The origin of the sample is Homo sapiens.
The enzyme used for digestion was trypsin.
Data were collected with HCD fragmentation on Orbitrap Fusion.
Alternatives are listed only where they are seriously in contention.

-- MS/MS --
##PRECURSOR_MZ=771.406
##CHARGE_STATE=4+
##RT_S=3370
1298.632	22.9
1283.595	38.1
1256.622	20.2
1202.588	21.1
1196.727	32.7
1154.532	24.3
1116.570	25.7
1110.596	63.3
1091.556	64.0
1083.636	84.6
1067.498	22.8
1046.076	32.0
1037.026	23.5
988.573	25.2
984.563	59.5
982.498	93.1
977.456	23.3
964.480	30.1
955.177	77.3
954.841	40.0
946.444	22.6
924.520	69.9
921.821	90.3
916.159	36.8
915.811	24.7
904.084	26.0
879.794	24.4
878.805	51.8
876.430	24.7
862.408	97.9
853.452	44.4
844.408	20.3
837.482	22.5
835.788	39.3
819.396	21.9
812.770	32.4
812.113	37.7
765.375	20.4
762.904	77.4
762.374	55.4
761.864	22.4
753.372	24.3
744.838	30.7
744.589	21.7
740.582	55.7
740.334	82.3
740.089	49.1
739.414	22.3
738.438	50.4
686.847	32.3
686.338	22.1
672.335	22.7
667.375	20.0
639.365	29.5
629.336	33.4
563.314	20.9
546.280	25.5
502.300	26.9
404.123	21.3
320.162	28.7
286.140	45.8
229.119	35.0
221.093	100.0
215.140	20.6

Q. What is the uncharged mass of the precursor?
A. Taking the proton mass 1.00728 off the m/z and then multiplying by 4 gives 3081.595 Da.

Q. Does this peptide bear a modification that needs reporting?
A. No reportable modification.

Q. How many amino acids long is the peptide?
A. Peptide length = 28 residues.

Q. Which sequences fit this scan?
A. GYVEEATLEDKPSQTTHIVFVVHGIGQK
Assignment confidence: confident, 99%
Close rivals: none

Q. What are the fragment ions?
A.
221.093: b2
320.162: b3
502.300: y5
639.365: y6
812.113: y22+++
835.788: y23+++
878.805: y24+++
921.821: y25+++
924.520: y17++
954.841: y26+++
955.177: y26+++ isotope
984.563: y9
988.573: y18++
1046.076: y19++
1083.636: y10
1110.596: y20++
1196.727: y11

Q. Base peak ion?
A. m/z 221.093 corresponds to b2, i.e. the first 2 residues (GY), charge 1+.